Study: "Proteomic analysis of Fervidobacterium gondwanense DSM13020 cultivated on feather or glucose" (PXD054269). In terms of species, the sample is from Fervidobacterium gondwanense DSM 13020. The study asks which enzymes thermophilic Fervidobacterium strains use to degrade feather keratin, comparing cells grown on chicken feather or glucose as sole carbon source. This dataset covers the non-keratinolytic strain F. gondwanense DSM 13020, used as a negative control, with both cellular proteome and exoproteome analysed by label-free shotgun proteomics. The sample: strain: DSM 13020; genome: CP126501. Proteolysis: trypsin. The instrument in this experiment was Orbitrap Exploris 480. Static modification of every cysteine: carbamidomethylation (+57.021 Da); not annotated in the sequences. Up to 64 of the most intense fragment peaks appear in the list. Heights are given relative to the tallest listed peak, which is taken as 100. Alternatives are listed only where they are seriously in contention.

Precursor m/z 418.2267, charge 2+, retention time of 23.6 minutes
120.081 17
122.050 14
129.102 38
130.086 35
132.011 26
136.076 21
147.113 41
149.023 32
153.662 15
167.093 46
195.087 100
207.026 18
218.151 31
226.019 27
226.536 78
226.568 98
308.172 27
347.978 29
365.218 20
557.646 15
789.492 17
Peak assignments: 147.11 is y(1) | 218.15 is y(2) | 365.22 is y(3) | 195.09 is b(2) | 308.17 is b(3) | 129.10 is y(1)-H2O | 130.09 is y(1)-NH3 | 167.09 is a(2) | 120.08 is F immonium | 136.08 is Y immonium
Call: GHLYFAK
Conf.: 98%
Other contenders: none in contention
Modifications: none
Elemental formula: C41H58N10O9
Mass error: +0.0 ppm
Share of listed intensity explained: 51%
Backbone bonds with an ion: 5 of 6
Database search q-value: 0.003
Protein: Elongation factor G (SAMN02745226_00200, A0A1M7RV98)
Species: Fervidobacterium gondwanense
Termini: one end was not made by the enzyme
Residues the ladder does not order: G1-H2